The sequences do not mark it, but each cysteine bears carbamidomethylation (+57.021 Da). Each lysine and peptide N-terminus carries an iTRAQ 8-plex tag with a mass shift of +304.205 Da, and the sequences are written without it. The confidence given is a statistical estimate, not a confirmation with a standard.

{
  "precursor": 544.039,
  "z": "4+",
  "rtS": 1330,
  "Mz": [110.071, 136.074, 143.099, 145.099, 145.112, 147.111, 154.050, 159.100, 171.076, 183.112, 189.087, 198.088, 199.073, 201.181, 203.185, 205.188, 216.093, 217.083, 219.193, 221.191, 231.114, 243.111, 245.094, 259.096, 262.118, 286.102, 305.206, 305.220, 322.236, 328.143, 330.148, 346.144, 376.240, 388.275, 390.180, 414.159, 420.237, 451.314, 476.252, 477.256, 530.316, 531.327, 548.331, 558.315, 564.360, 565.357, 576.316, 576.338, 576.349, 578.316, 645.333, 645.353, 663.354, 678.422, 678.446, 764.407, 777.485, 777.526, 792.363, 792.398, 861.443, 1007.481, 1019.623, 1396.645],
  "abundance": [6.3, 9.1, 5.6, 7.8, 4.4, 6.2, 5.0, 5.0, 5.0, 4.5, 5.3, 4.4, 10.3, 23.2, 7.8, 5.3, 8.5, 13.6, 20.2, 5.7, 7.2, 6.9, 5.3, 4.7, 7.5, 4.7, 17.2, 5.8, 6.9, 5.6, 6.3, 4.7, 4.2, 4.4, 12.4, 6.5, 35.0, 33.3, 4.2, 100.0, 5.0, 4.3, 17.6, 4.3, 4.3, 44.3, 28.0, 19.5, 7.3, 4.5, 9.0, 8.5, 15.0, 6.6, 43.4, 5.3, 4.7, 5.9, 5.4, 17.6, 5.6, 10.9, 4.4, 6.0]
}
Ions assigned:
* 451.31 = y1 +K
* 565.36 = y2 +N
* 678.45 = y3 +L
* 777.53 = y4 +V
* 1019.62 = y6 +NQ
* 420.24 = b1 +D
* 477.26 = b2 +G
* 576.34 = b3 +V
* 663.35 = b4 +S
* 792.40 = b5 +E
* 1007.48 = b7 +SQ
* 1396.65 = b10 +FNQ
* 558.32 = b3-H2O
* 645.35 = b4-H2O
* 861.44 = b6-H2O
* 548.33 = a3
* 764.41 = a5
* 189.09 = int(SE-CO)
* 198.09 = int(SQ-H2O)
* 199.07 = int(SE-H2O)
* 216.09 = int(SQ)
* 217.08 = int(SE)
* 243.11 = int(NQ)
* 262.12 = int(FN)
* 390.18 = int(QFN)
* 305.21 = cleaved tag
Candidate peptides: {"DGVSESQFNQVLNK": "confident, 99%"}
Modified residues: only the fixed ones | Chemical formula: C80[13C]14H153N25[15N]2O31 | Calculated monoisotopic mass: 2172.1636 Da | Share of listed intensity explained: 63% | Bonds covered: 11 of 13 | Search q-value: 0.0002 | Observed mass: 2172.127 Da

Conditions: The sample was obtained from Arachis hypogaea. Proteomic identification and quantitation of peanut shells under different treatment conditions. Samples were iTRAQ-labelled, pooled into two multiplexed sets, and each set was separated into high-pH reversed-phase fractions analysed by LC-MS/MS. Conditions of this sample: run type: fraction series; material: shell; extract: high-pH reversed-phase peptide fraction; itraq channels: mixed treatment conditions. Digestion: trypsin. The mass spectrometer was TripleTOF 5600.